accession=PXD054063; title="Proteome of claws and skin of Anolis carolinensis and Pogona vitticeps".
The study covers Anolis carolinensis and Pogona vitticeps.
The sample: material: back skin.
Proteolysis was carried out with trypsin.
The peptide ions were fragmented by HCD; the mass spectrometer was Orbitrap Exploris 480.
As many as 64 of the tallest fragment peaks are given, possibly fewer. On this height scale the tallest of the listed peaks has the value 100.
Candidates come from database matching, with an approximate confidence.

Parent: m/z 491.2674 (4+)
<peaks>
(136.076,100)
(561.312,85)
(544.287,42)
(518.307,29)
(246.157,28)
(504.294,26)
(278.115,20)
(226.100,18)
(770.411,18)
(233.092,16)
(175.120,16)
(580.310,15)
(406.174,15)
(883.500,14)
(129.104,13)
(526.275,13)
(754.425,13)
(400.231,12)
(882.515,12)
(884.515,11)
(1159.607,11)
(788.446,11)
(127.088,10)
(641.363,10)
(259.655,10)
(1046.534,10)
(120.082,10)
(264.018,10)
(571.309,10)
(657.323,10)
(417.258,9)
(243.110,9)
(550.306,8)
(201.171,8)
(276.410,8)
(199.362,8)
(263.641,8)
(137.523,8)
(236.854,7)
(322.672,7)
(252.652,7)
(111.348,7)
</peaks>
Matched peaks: Imm-Y 136.076 | y1 175.120 | NQ internal 243.110 | y2 246.157 | y4++ 252.652 | b2 278.115 | y3-NH3 400.231 | b3 406.174 | y3 417.258 | y4 504.294 | y5-NH3 544.287 | y5 561.312 | b9-H2O++ 571.309 | b9++ 580.310 | b6 788.446 | b9 1159.607
Rank 1: YNQLLRIEEELGSK(+43.01)AR - 0.90
Modifications: carbamylation on K14
Explained intensity: 58%
Observed mass: 1961.040 Da
Residues the ladder does not order: Y1-N2, L4-R6, I7-E9, E10-L11